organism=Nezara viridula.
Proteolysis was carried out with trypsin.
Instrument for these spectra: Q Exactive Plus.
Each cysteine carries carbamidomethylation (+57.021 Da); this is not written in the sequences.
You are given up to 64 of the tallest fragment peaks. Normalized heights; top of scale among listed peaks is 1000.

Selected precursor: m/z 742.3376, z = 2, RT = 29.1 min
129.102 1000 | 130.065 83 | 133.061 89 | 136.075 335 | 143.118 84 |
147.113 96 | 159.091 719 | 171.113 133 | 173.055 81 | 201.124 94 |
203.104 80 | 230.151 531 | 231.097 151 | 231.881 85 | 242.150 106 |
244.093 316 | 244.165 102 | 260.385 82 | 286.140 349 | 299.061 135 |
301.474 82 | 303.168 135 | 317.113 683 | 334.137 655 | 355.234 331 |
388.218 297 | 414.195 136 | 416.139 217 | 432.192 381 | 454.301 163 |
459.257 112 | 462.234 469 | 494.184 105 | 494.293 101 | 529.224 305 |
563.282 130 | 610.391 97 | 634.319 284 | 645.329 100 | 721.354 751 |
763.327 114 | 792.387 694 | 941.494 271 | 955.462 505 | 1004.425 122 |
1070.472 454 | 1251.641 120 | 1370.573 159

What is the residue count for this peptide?
Its length is 13 residues.

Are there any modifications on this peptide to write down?
No.

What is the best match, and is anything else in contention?
1. LGDQDYASATKWE, probability 99%

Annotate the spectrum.
136.075 Y immonium, 143.118 a2, 159.091 W immonium, 171.113 b2, 173.055 internal-GD, 230.151 internal-TK, 244.093 internal-DQ, 286.140 b3, 334.137 y2, 388.218 internal-SATK, 414.195 b4, 416.139 internal-GDQD, 462.234 y3, 529.224 b5, 563.282 y4, 634.319 y5, 721.354 y6, 763.327 b7, 792.387 y7, 955.462 y8, 1004.425 b10-H2O, 1070.472 y9, 1370.573 y12